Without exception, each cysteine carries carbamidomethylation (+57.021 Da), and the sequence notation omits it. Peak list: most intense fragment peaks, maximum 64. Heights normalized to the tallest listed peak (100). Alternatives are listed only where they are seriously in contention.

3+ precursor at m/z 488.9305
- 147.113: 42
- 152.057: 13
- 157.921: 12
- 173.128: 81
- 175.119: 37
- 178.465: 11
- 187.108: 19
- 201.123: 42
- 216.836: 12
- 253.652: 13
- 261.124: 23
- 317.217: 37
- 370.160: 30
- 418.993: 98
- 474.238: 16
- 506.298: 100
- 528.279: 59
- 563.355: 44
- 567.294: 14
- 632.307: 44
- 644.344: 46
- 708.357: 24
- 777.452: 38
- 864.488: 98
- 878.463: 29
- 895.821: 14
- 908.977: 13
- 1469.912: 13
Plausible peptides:
- KMDVLGLSDPYVK (99%)
Mods: none
Mass error: +0.2 ppm
Matched intensity: 27%
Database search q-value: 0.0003
Source protein: C2 domain-containing protein (snt-3, Q965S5)
Organism: Caenorhabditis elegans
Observed mass: 1463.770 Da
Peak assignments:
147.11 y1
253.65 y4(2+)
474.24 b4
506.30 y4
644.34 b6
708.36 y6
878.46 y8

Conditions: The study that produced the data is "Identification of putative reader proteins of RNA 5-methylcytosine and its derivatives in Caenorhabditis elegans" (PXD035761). Sampled organism(s): Caenorhabditis elegans. RNA pulldown study to find proteins that read 5-methylcytosine (m5C) and its oxidised derivatives (hm5C, hm5Cm, f5C) in C. elegans. Biotinylated RNA baits carrying modified cytosines in single-strand, double-strand and loop contexts were incubated with whole-worm lysates from gravid adults, with beads-only and unmodified-C baits as controls, in biological triplicate. Experimental condition: material: whole worm lysate, RNA bait pulldown; time: gravid adult; medium: NGM plates with E. coli HB101. Protease: trypsin. These spectra were measured on Q Exactive. Multiply charged fragments may be listed at their singly charged m/z, since the data were charge-deconvoluted.